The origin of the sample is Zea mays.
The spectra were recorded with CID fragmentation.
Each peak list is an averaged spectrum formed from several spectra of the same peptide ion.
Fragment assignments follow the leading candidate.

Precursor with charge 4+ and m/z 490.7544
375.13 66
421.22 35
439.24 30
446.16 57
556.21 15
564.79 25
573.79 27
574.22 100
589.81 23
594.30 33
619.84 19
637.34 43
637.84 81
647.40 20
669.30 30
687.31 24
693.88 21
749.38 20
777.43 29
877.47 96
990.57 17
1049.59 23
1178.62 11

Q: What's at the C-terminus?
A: Lysine (K)

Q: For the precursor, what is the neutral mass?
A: 1958.988 Da, from (m/z − 1.00728) × 4.

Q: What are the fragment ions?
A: 574.22 b5; 877.47 y7; 375.13 b3; 446.16 b4; 637.34 y11++; 421.22 y3; 669.30 b6-H2O; 439.24 y7++; 687.31 b6; 693.88 y12++; 647.40 y5; 749.38 y13-NH3++; 990.57 y8; 556.21 b5-H2O

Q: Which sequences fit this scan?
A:
1) NEMAQLPEGITELLHHK: firm